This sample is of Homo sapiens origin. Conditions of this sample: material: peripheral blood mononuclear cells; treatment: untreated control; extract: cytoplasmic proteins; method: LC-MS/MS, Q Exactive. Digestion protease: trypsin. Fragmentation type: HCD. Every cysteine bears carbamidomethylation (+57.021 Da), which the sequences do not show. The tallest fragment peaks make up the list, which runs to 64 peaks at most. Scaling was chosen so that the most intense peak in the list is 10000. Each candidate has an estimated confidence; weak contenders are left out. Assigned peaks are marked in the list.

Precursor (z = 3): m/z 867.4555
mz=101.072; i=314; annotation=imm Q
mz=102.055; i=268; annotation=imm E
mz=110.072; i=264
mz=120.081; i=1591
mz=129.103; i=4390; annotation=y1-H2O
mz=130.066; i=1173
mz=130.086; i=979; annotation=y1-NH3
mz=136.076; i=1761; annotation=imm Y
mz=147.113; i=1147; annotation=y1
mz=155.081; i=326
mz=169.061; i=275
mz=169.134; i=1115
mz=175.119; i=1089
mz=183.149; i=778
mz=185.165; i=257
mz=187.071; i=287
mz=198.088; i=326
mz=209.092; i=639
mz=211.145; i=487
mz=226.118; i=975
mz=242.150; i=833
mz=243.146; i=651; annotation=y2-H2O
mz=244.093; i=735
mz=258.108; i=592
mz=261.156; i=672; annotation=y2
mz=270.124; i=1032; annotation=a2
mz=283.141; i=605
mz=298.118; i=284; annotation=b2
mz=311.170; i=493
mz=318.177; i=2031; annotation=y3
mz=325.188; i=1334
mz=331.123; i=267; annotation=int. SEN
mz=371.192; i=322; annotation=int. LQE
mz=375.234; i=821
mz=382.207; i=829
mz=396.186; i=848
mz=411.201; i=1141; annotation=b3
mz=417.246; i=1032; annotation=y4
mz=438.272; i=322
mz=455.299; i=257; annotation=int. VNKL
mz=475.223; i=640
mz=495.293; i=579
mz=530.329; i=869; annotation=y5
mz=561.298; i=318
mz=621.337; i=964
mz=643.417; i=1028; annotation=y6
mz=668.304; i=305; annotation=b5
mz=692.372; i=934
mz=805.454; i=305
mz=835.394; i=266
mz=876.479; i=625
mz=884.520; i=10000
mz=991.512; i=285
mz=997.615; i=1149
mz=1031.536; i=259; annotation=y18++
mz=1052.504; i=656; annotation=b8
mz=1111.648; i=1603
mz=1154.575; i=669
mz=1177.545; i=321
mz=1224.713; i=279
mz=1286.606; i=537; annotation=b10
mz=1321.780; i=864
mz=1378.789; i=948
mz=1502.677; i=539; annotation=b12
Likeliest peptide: [Gln->pyro-Glu]-QWLQEIDRYASENVNKLLVGNK, probability 99%
Mods: cyclisation to pyroglutamate on the N-terminus
Precursor error: +2.0 ppm
Explained intensity: 35%
Cleavages seen: 13 of 21
Measured neutral mass: 2599.345 Da